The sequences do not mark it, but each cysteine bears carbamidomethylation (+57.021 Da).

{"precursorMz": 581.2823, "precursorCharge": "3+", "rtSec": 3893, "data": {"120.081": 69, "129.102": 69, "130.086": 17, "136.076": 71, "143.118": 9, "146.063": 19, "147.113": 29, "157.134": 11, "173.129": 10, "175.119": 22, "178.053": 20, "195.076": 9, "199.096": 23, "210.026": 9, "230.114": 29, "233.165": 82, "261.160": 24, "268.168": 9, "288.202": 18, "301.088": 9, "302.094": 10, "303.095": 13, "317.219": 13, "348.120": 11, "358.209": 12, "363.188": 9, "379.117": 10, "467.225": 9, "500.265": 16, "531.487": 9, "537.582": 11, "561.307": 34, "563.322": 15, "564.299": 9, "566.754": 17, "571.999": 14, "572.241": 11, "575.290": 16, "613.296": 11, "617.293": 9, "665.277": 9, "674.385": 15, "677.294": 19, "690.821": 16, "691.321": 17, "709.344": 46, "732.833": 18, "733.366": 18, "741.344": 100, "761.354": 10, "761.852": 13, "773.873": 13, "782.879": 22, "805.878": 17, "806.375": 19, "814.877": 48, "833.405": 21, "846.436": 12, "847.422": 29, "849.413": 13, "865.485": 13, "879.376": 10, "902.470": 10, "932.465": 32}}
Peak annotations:
y1 +K: 147.113
y3 +GL: 317.219
y8: 847.422
y12 2+: 690.821
y13 2+ +T: 741.344
y14 2+ +F: 814.877
b2 +IF: 261.160
y1-H2O: 129.102
y1-NH3: 130.086
y11-H2O 2+: 617.293
y13-CH4SO 2+: 709.344
y14-CH4SO 2+: 782.879
y14-H2O 2+: 805.878
a2: 233.165
F immonium: 120.081
y12 2+ iso1: 691.321
y14-H2O 2+ iso1: 806.375
Peptide call: IFTEEM(+15.99)KNGTEEGLK [99%]
Theoretical neutral mass: 1740.8240 Da | Precursor mass error: +0.6 ppm | Matched intensity: 46% | From protein: Glutamate--tRNA ligase, cytoplasmic (GUS1, P46655) | Location: 326-340 | Neutral mass: 1740.825 Da | Order taken from the database: E4-K7, N8-E12, G13-L14

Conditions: The sample was obtained from Saccharomyces cerevisiae. Recorded for this sample: treatment: anti-FLAG pull-down (bait Xrn1-FLAG); extract: SDS-PAGE in-gel tryptic digest. The sample was digested using trypsin. Fragmentation by HCD; spectra measured on Q Exactive.